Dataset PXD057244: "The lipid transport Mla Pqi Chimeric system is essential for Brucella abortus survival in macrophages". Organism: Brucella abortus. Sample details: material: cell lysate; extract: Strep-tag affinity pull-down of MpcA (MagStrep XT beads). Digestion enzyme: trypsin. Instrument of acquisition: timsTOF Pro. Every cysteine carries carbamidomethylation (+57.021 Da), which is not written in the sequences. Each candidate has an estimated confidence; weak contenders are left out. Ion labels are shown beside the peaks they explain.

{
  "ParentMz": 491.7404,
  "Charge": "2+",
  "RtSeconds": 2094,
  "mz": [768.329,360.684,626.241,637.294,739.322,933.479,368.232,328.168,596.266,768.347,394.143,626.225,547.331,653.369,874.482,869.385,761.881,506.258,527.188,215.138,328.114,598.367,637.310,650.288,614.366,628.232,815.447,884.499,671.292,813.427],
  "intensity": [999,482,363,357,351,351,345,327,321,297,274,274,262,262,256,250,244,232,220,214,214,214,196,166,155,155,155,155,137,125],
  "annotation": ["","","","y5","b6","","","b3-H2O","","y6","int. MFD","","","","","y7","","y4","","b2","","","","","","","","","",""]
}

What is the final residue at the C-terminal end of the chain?
K, that is, lysine.

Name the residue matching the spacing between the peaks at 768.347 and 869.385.
Here the gap is 101.038, a match for threonine (T) with its residue mass of 101.048.

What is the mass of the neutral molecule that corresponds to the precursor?
981.466 Da, from (m/z − 1.00728) × 2.

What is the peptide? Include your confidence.
1. ITMMFDPK, 99%

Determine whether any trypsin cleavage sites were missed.
No site was missed.

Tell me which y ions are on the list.
y4, y5, y6 and y7.